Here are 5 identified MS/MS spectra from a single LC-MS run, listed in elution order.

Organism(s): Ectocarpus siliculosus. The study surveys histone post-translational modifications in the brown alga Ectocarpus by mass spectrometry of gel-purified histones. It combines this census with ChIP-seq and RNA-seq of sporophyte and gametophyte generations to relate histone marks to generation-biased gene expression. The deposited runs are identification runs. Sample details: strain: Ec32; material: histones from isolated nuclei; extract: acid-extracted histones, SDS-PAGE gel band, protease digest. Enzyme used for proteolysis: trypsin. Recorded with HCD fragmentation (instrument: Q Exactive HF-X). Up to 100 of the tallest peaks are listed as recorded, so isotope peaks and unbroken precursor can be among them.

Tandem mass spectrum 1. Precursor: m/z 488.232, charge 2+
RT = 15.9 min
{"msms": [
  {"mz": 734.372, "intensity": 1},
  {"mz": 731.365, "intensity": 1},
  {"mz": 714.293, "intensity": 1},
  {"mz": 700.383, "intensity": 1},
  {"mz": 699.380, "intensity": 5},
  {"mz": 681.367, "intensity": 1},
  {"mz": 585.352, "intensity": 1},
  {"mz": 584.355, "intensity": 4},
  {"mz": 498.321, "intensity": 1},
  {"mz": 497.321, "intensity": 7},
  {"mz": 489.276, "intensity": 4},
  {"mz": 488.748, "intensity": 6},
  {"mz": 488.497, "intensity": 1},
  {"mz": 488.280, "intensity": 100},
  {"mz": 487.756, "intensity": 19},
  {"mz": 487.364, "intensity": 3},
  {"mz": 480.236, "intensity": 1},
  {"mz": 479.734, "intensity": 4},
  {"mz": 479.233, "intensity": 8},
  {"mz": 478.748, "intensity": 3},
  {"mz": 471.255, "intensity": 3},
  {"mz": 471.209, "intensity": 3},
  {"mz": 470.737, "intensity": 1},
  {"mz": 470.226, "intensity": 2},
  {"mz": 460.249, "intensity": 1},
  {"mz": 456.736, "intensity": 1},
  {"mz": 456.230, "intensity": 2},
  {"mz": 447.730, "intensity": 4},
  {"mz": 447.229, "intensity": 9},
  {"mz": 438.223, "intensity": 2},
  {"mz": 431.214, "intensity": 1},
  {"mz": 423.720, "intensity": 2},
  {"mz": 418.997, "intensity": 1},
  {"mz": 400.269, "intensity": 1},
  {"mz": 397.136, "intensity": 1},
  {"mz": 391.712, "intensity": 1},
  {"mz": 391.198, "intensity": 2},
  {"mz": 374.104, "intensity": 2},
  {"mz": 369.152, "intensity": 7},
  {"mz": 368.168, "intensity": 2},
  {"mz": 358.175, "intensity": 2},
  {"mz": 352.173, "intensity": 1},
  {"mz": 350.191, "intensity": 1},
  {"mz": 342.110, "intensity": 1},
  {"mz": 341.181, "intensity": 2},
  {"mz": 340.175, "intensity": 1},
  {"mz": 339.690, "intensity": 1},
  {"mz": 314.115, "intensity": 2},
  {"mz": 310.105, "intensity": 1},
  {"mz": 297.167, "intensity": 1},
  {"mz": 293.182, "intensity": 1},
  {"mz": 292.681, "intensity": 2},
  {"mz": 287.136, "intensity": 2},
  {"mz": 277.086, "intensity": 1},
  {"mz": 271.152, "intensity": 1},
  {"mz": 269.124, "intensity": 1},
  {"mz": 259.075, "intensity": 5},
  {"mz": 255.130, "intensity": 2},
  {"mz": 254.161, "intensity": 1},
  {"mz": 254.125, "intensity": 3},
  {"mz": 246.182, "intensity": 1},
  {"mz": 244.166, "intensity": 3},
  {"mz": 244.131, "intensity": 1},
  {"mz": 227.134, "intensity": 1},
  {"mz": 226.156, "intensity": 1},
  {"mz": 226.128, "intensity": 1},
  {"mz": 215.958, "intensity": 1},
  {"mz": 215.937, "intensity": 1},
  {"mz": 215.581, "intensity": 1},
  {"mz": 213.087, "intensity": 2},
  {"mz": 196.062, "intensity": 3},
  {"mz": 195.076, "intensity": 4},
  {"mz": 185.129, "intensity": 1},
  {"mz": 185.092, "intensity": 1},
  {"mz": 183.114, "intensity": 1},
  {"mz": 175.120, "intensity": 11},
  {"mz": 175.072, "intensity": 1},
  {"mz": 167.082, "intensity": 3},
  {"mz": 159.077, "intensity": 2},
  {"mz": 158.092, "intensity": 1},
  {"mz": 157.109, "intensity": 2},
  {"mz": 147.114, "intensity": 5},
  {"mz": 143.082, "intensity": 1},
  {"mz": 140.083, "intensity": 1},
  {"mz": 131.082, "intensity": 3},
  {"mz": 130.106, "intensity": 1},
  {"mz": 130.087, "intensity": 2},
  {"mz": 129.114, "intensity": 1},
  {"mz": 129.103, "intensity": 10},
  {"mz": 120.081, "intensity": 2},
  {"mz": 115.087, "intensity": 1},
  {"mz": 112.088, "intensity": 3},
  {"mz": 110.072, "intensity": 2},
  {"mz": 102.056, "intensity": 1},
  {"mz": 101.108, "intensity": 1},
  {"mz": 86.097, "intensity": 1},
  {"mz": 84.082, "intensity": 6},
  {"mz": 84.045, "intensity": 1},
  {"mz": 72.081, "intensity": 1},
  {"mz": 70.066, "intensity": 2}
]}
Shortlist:
1) EM(ox)DSPRPK | near certain
Intensity explained: 25%
Source protein: Glutaredoxin 2 (Esi_0256_0009, D7FTR2)
Interpreted peaks: imm P at 70.066, imm E-H2O at 84.045, imm K-NH3 at 84.082, imm K at 101.108, a1 at 102.056, imm R-NH3 at 112.088, y1-H2O at 129.103, imm R at 129.114, y1-NH3 at 130.087, y1-H2O 13C at 130.106, y1 at 147.114, b2-CH4SO at 213.087, y2-H2O at 226.156, y2 at 244.166, b2-H2O at 259.075, b2 at 277.086, y5++ at 292.681, y5++ 13C at 293.182, y6++ at 350.191, b3-H2O at 374.104, y3 at 400.269, precursor-H2O++ at 479.233, precursor-H2O++ 13C at 479.734, precursor-H2O++ 13C2 at 480.236, y4 at 497.321, y4 13C at 498.321, y5 at 584.355, y5 13C at 585.352, y6-H2O at 681.367, y6 at 699.380, y6 13C at 700.383, b6-H2O at 714.293

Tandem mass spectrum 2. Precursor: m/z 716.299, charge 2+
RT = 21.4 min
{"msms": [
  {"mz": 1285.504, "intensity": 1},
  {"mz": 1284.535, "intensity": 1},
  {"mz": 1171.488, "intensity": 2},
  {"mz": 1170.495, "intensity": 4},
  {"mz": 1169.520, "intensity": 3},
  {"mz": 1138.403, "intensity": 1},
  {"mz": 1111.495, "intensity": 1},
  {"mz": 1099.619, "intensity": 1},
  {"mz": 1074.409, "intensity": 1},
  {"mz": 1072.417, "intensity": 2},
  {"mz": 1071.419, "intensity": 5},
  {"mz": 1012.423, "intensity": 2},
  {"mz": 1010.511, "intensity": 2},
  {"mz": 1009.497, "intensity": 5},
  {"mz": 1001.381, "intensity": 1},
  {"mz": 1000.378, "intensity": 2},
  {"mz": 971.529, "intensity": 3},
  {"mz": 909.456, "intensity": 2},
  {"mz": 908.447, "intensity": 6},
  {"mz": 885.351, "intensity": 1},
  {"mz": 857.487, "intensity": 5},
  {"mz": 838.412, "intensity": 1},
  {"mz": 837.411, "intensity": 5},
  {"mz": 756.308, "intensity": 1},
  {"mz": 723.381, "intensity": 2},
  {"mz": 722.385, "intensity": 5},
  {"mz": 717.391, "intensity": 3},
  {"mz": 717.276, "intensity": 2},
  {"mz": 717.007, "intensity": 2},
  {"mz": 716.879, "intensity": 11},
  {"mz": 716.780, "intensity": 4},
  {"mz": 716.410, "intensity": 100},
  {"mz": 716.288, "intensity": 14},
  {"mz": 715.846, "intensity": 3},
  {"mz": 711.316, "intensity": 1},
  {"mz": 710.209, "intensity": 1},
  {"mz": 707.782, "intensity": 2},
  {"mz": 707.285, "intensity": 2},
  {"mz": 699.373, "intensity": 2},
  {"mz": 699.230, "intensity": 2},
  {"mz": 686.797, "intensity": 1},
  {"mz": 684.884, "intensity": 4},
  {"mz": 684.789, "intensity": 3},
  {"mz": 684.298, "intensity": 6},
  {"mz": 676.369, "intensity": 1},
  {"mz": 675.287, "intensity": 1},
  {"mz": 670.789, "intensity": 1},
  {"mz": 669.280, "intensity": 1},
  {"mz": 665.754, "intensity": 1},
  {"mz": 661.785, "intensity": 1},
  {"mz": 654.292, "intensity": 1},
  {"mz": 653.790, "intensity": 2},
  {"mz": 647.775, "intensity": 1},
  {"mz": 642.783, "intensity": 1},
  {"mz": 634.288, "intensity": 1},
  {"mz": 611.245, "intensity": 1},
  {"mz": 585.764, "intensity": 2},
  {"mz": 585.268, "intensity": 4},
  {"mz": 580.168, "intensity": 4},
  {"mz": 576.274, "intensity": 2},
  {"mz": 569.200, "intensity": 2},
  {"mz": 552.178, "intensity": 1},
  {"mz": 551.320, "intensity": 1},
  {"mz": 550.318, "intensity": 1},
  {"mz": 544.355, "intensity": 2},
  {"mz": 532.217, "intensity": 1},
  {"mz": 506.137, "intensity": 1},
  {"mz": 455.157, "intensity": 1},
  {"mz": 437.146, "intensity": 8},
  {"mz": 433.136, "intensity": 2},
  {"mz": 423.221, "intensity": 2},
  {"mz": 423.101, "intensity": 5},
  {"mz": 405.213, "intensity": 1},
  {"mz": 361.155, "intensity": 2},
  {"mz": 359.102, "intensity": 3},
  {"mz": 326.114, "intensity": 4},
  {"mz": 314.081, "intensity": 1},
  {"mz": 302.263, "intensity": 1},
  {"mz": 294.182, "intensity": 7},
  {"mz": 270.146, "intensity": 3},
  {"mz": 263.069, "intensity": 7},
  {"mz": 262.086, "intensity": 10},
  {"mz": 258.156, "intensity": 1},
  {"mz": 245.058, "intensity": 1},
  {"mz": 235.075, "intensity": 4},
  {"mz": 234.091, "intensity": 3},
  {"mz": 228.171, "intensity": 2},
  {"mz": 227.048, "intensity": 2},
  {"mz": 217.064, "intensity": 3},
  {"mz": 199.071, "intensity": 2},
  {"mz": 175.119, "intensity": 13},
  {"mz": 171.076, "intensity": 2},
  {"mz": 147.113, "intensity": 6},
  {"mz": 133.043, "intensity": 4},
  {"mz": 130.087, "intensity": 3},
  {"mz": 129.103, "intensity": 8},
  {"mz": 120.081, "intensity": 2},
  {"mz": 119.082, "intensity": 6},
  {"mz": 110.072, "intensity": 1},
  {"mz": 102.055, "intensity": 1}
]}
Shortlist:
1) M(ox)DC(cam)TADGNKEFK | near certain
Intensity explained: 27%
Source protein: protein disulfide-isomerase (Pdi5, D8LG24)
Interpreted peaks: imm E at 102.055, imm F at 120.081, y1-H2O at 129.103, y1-NH3 at 130.087, imm C(cam) at 133.043, y1 at 147.113, b2-CH4SO at 199.071, a2 at 235.075, b2-H2O at 245.058, b2 at 263.069, y2 at 294.182, b3-CH4SO at 359.102, y3-H2O at 405.213, b3 at 423.101, y3 at 423.221, b4-H2O at 506.137, y10++ at 585.268, y10++ 13C at 585.764, y11++ at 642.783, precursor-CH4SO++ at 684.298, precursor-H2O++ at 707.285, precursor-NH3++ at 707.782, b6 at 710.209, y6 at 722.385, y7 at 837.411, y7 13C at 838.412, y8 at 908.447, y8 13C at 909.456, y9 at 1009.497, b10 at 1138.403, y10 at 1169.520, y11 at 1284.535

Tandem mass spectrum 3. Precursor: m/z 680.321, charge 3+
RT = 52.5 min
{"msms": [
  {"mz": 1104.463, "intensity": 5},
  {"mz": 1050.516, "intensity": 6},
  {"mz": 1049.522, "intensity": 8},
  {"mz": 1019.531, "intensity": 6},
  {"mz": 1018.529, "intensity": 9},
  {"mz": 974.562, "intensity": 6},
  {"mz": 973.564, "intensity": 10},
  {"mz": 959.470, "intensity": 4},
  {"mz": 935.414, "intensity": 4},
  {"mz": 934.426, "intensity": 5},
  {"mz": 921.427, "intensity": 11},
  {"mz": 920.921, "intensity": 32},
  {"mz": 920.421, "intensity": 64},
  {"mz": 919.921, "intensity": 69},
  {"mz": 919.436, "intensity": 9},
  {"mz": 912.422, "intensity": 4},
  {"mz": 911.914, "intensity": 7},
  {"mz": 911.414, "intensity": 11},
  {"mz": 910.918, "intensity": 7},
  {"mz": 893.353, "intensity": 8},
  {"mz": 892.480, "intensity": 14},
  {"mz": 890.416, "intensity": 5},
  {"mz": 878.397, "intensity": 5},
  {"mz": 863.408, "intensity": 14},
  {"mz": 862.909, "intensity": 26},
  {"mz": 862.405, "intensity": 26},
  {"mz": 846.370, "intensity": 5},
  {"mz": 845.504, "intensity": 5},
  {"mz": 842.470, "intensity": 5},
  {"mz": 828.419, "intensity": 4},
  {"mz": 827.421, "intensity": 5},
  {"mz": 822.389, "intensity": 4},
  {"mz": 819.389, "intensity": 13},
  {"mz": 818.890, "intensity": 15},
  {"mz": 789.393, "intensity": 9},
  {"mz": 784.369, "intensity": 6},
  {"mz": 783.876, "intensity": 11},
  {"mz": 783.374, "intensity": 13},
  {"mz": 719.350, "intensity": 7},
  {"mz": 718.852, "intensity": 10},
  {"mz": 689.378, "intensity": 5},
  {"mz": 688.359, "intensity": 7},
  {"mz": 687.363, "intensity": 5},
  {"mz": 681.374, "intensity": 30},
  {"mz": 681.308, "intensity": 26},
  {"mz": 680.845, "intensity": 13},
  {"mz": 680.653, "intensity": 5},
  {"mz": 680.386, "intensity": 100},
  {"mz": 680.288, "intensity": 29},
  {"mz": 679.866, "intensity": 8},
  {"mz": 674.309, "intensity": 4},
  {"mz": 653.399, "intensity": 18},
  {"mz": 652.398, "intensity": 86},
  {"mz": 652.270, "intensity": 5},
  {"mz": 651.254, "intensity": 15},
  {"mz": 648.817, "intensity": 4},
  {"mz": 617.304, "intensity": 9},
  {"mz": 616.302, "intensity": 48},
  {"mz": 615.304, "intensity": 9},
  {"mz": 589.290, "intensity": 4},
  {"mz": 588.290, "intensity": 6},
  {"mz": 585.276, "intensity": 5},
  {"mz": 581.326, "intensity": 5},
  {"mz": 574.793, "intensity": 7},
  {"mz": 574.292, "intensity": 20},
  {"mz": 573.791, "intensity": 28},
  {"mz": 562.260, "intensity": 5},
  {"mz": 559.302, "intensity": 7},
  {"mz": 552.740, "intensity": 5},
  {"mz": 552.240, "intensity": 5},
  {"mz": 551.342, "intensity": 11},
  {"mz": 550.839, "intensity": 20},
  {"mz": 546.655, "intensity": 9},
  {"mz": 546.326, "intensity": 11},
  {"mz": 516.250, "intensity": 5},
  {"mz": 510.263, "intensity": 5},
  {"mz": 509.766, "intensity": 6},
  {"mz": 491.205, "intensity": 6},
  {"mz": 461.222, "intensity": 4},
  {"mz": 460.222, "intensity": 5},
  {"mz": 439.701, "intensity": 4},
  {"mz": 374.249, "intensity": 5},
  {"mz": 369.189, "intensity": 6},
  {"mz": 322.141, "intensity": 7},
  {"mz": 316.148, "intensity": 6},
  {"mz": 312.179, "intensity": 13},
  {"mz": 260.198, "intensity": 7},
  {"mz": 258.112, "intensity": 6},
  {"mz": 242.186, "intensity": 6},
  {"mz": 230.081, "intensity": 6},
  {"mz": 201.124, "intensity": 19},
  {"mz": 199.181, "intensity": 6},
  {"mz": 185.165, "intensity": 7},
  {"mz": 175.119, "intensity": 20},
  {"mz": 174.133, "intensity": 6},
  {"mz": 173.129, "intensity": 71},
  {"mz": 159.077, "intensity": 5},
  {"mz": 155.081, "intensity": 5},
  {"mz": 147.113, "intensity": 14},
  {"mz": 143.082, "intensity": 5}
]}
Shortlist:
1) SLDSAESTREFEVFEHR | near certain
Intensity explained: 41%
Source protein: Uncharacterized protein (Esi_0009_0053, D8LTM7)
Interpreted peaks: a2 at 173.129, a2 13C at 174.133, y1 at 175.119, b2 at 201.124, y2 at 312.179, b3 at 316.148, int(REFE) at 562.260, y4 at 588.290, y4 13C at 589.290, y9-NH3++ at 616.302, y5 at 687.363, y11++ at 718.852, y11++ 13C at 719.350, y12++ at 783.374, y12++ 13C at 783.876, y13++ at 818.890, y13++ 13C at 819.389, y14++ at 862.405, y14++ 13C at 862.909, y14++ 13C2 at 863.408, y15-H2O++ at 910.918, y15-NH3++ at 911.414, y15-NH3++ 13C at 911.914, y15-NH3++ 13C2 at 912.422, y15++ at 919.921, y15++ 13C at 920.421, y15++ 13C2 at 920.921, y15++ 13C3 at 921.427

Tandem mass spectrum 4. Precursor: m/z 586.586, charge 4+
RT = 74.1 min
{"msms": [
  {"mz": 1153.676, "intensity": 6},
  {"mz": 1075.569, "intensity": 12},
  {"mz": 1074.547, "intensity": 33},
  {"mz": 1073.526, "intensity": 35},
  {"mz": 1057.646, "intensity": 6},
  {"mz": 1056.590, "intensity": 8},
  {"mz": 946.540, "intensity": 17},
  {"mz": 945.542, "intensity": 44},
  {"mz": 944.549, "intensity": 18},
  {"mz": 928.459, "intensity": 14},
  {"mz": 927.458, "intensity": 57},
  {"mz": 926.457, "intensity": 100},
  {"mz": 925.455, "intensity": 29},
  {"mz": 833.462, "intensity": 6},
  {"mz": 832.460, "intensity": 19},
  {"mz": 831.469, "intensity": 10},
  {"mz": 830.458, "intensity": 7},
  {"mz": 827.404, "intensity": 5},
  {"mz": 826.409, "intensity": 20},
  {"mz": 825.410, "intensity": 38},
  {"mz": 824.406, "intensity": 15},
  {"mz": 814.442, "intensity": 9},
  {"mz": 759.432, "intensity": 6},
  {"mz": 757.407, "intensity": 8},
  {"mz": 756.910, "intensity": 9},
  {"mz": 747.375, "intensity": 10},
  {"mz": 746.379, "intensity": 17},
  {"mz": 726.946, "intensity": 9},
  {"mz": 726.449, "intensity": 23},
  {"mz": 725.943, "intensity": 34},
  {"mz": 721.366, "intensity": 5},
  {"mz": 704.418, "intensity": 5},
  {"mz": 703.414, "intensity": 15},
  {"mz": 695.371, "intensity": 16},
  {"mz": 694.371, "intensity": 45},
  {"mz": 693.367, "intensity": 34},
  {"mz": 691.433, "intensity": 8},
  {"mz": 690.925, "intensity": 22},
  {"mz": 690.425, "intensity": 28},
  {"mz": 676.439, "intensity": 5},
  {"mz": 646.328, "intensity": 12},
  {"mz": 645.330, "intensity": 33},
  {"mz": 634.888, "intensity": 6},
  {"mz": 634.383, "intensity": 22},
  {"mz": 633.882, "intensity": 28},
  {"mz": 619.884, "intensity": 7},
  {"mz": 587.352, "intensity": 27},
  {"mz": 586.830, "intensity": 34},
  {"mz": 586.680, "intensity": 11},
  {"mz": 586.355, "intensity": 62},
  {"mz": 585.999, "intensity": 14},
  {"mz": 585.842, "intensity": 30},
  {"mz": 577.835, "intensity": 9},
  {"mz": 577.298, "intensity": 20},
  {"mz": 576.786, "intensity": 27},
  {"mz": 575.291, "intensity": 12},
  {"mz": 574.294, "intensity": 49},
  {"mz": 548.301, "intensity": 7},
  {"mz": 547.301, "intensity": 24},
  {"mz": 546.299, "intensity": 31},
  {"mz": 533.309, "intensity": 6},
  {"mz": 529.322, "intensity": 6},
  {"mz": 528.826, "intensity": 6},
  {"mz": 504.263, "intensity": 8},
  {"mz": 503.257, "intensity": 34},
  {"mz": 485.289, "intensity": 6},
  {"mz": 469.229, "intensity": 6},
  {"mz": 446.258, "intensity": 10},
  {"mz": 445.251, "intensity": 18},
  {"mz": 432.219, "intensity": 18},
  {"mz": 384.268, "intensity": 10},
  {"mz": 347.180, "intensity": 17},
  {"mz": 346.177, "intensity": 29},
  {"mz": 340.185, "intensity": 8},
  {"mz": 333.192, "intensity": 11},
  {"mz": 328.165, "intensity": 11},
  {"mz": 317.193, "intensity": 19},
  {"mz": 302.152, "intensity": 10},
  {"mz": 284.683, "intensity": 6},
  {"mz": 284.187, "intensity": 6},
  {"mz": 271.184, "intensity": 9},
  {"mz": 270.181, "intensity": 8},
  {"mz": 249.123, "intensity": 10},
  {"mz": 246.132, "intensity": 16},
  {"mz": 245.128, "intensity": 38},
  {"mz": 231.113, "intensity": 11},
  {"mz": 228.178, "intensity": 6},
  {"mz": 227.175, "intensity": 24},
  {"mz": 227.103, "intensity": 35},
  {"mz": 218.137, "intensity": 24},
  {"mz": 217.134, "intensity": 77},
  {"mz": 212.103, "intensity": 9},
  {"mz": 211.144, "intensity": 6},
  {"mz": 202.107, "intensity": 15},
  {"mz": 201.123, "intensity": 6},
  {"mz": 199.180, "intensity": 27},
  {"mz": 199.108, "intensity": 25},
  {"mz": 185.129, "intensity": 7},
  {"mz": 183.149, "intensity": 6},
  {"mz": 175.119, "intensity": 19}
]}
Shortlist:
1) LLAKYRPDVPILAFTAAADAAR | near certain
Intensity explained: 24%
Source protein: Pyruvate kinase (Esi_0349_0012, D7FYR2)
Interpreted peaks: y1 at 175.119, a2 at 199.180, b2 at 227.175, b2 13C at 228.178, y3 at 317.193, y4 at 432.219, y5 at 503.257, y5 13C at 504.263, y6 at 574.294, b11++ at 633.882, b11++ 13C at 634.383, b11++ 13C2 at 634.888, y7 at 645.330, y7 13C at 646.328, b12++ at 690.425, b12++ 13C at 690.925, b12++ 13C2 at 691.433, b13++ at 725.943, b13++ 13C at 726.449, b13++ 13C2 at 726.946, y8 at 746.379, b10 at 1153.676

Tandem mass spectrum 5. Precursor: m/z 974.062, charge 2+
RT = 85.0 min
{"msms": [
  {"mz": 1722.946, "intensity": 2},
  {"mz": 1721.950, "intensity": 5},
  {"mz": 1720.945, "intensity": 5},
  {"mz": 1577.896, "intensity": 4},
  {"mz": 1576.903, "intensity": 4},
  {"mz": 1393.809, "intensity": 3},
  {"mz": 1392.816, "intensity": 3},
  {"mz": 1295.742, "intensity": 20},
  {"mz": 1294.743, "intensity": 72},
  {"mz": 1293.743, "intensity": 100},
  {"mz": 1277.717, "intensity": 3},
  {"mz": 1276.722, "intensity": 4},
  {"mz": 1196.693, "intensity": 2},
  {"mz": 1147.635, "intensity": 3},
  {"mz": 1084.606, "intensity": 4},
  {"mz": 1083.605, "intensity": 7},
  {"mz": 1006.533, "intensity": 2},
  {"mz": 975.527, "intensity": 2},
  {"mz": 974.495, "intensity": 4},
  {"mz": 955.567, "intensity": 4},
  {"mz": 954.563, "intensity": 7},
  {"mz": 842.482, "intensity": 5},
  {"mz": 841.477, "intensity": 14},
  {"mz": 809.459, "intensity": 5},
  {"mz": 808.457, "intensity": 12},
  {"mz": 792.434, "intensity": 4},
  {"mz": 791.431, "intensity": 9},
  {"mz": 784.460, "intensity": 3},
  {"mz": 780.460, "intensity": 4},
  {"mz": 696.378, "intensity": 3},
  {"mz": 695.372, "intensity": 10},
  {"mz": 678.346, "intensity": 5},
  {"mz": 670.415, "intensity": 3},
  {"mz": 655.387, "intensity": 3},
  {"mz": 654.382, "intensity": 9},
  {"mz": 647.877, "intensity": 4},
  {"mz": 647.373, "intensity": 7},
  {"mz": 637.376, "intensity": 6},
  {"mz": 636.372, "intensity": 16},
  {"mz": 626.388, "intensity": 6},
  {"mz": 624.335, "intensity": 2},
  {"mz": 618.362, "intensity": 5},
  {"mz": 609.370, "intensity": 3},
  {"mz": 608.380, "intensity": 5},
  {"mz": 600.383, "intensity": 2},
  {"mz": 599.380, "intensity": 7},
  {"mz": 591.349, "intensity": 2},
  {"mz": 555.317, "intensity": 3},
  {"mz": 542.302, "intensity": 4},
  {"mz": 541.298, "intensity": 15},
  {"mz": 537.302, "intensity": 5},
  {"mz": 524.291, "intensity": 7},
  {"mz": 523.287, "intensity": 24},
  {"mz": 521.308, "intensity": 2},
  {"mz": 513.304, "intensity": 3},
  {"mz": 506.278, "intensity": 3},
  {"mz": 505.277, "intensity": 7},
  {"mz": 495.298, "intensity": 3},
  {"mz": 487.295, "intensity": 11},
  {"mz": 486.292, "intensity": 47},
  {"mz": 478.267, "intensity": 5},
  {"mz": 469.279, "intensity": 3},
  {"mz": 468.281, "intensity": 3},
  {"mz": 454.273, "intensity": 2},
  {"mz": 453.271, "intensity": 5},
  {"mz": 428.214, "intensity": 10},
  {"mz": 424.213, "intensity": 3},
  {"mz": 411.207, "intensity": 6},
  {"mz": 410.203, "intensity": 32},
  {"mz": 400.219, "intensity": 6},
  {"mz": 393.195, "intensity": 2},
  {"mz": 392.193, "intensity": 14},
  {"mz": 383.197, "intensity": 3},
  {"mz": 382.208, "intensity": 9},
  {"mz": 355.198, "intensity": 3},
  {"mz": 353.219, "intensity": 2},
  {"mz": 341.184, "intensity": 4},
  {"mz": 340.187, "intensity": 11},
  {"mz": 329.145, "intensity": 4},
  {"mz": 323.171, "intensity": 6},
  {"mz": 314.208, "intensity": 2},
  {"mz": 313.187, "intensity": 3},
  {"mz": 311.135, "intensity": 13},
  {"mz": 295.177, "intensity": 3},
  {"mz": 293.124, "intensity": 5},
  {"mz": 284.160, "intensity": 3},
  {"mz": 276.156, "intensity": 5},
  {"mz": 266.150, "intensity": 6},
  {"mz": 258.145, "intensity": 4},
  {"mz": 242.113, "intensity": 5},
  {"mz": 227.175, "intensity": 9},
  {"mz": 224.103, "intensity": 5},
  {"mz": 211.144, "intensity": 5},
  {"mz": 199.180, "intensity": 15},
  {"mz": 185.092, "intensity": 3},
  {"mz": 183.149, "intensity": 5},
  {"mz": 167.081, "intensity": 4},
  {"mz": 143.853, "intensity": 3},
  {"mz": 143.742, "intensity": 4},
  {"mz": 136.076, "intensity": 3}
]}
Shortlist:
1) IISGPSVPIEIGNALPLEK | near certain
Intensity explained: 66%
Source protein: Large ribosomal subunit protein uL2c (rpl2, D1J749)
Interpreted peaks: int(PS-H2O) at 167.081, int(PI-CO) at 183.149, int(PS) at 185.092, a2 at 199.180, int(PI) at 211.144, int(SGP-H2O) at 224.103, b2 at 227.175, int(SGP) at 242.113, y2-H2O at 258.145, int(PSV-H2O) at 266.150, y2 at 276.156, int(PSV) at 284.160, b3 at 314.208, int(SGPS) at 329.145, int(PIE) at 340.187, int(GPSV) at 341.184, b4-H2O at 353.219, int(ISGP) at 355.198, int(PIEI) at 453.271, int(PIEI) 13C at 454.273, b5 at 468.281, y4 at 486.292, y4 13C at 487.295, b6-H2O at 537.302, b6 at 555.317, y5 at 599.380, y5 13C at 600.383, int(PIEIGN) at 624.335, a7 at 626.388, b7-H2O at 636.372, b7-H2O 13C at 637.376, y12++ at 647.373, y12++ 13C at 647.877, b7 at 654.382, b7 13C at 655.387, y6 at 670.415, y7 at 784.460, y16-H2O++ at 808.457, y8 at 841.477, y8 13C at 842.482, y9 at 954.563, y9 13C at 955.567, y10 at 1083.605, y10 13C at 1084.606, y11 at 1196.693, y12-NH3 at 1276.722, y12-NH3 13C at 1277.717, y12 at 1293.743, y12 13C at 1294.743, y12 13C2 at 1295.742, y13 at 1392.816, y13 13C at 1393.809, y15 at 1576.903, y15 13C at 1577.896, y17 at 1720.945, y17 13C at 1721.950, y17 13C2 at 1722.946